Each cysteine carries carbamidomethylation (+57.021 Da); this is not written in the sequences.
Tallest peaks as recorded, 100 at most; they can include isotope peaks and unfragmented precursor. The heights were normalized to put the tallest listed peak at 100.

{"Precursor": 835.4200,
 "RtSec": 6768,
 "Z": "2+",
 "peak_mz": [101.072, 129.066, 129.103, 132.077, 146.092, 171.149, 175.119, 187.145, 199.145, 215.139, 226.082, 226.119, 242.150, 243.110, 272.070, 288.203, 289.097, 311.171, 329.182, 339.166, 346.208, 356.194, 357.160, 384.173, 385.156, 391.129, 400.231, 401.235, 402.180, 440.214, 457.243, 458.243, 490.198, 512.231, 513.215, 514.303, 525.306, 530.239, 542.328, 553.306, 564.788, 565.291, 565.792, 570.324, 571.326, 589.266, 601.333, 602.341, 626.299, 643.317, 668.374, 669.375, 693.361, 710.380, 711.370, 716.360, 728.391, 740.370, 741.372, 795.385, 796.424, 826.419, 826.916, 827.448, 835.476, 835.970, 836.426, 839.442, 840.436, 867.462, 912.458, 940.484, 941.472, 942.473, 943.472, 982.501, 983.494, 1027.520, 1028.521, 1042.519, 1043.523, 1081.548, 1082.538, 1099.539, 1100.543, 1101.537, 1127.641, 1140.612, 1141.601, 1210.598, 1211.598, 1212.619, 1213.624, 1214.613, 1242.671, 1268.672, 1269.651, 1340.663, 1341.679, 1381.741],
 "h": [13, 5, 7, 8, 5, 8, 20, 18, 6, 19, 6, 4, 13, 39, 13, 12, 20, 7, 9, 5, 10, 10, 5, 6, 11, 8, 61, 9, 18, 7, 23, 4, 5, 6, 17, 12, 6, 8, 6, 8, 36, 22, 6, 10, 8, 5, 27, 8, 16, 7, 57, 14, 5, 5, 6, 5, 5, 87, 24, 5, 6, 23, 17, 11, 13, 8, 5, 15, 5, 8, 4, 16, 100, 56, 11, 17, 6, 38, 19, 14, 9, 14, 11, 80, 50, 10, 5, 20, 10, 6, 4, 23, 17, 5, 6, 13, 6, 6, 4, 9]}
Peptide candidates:
  TLNQLGTPQDSPELR at M+1: 0.90
Modifications: none
Chemical formula: C70H117N21O26
Theoretical neutral mass: 1667.8479 Da
Source protein: Syntaxin-7 (STX7, O15400)
Organism: Homo sapiens
Order taken from the database: T1-L2, P8-Q9, P12-E13
Ion assignments: y1 +R 175.12, y2 +L 288.20, y4 +PE 514.30, y5 +S 601.33, y6 +D 716.36, y8 +PQ 941.47, y9 +T 1042.52, y10 +G 1099.54, y11 +L 1212.62, b2 +TL 215.14, b3 +N 329.18, b4 +Q 457.24, b5 +L 570.32, b7 +GT 728.39, b3-H2O 311.17, b4-NH3 440.21, b5-NH3 553.31, b7-H2O 710.38, b7-NH3 711.37, a2 187.15, a5 542.33, p-NH3 2+ 826.42, internal LNQ 356.19, imm(Q) 101.07, b4 iso1 458.24, b5 iso1 571.33, y5 iso1 602.34, p-NH3 2+ iso1 826.92, y8 iso1 942.47, y8 iso2 943.47, y9 iso1 1043.52, y10 iso1 1100.54, y10 iso2 1101.54, y11 iso1 1213.62
Another precursor seems to contribute: QCLQLSTVPGADPQR/2 at m/z 835.42, with b2 289.10, y3 400.23, b3 402.18, b4 530.24, y6 643.32, y7 740.37, y8 839.44, y9 940.48, b9 1027.52, y13 1381.74

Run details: Species: Homo sapiens. Sample details: material: cell line. Peptides were produced with trypsin as the protease. Note that fragmentation was by HCD.